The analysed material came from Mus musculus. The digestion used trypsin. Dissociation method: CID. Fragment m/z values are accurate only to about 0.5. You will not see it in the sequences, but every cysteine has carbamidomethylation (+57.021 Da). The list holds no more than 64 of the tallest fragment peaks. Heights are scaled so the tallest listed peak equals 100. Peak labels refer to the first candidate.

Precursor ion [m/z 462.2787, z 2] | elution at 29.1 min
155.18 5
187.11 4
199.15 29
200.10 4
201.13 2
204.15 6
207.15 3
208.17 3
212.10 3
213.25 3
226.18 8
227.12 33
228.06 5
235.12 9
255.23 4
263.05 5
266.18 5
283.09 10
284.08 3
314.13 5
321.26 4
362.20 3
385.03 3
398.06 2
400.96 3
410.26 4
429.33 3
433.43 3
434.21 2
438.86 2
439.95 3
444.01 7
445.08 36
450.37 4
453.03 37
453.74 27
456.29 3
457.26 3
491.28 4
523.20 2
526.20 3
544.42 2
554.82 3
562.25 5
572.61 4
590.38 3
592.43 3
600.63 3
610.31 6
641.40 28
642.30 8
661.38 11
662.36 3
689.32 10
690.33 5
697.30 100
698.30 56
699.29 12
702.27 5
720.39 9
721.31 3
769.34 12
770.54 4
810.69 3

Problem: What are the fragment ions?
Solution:
a2 199.15
b2 227.12
b3 314.13
y3 410.26
precursor-H2O++ 453.03
y4 523.20
y5 610.31
y6 697.30
y6 isotope 698.30

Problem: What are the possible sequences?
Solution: IISSIEQK(+6)
Confidence: highly likely
Other possibilities: none found